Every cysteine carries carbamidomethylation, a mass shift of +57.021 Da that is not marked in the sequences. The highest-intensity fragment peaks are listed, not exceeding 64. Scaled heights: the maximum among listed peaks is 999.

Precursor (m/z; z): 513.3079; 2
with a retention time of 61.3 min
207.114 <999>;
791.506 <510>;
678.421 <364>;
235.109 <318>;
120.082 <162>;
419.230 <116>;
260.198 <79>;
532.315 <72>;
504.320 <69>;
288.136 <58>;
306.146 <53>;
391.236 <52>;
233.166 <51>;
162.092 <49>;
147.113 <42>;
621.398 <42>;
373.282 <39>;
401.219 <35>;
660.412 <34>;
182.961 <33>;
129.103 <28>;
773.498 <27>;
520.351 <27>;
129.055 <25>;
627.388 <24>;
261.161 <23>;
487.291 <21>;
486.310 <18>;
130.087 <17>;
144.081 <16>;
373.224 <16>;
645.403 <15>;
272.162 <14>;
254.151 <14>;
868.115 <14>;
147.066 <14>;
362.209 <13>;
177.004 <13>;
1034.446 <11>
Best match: SFLGTFILK - 99%
Calculated mass: 1024.5957 Da
Precursor mass error: +5.4 ppm
Explained intensity: 86%
Backbone bonds with an ion: 7 of 8
Protein: UDP-N-acetylglucosamine--dolichyl-phosphate N-acetylglucosaminephosphotransferase (DPAGT1, Q9H3H5)
Residues whose order the peaks leave open: S1-F2
Peak annotations: {"y1 +K": 147.113, "y2 +L": 260.198, "y3 +I": 373.282, "y4 +F": 520.351, "y5 +T": 621.398, "y6 +G": 678.421, "y7 +L": 791.506, "b2 +SF": 235.109, "y1-H2O": 129.103, "y1-NH3": 130.087, "y6-H2O": 660.412, "y7-H2O": 773.498, "a2": 207.114, "int(FL-CO)": 233.166, "int(LGT-H2O)": 254.151, "int(FL)": 261.161, "int(LGT)": 272.162, "int(GTF-H2O)": 288.136, "int(GTF)": 306.146, "int(TFI)": 362.209, "int(FLGT)": 419.230, "imm F": 120.082}

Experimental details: The sample originates from Homo sapiens. Note that fragmentation was by HCD.